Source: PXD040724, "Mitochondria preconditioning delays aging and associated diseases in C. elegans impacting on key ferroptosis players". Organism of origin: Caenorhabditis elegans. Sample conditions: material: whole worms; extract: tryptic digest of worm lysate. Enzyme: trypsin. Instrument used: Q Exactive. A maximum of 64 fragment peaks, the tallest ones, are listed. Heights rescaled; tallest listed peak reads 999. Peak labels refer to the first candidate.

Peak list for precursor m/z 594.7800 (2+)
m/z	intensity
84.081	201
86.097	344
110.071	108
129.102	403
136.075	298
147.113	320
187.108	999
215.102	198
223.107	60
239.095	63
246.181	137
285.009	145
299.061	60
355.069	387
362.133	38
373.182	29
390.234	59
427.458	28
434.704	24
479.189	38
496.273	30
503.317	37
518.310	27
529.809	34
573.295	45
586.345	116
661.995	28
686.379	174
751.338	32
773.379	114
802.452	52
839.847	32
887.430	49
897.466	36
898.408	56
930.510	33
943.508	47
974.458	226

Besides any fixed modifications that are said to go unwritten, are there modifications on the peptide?
No, none to report.

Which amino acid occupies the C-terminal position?
K = lysine.

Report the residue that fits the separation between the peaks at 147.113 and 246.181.
Observed 99.068, residue mass 99.068, matched to valine (V).

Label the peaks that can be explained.
y1 = 147.113 | y2 = 246.181 | y4 = 496.273 | y6 = 773.379 | y7 = 887.430 | y8 = 974.458 | b2 = 215.102 | y1-H2O = 129.102 | a2 = 187.108 | internal SNYN = 479.189 | imm K-NH3 = 84.081 | imm Y = 136.075

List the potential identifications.
1. DVSNYNSYVK - confident, 99%

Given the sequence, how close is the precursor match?
Theoretical m/z = 594.7802, thus error = -0.4 ppm.

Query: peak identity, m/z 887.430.
What appears at m/z 887.430 is y7, namely the last 7 residues (NYNSYVK), charge 1+.

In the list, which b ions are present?
b2.

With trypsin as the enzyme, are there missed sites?
Missed sites: 0.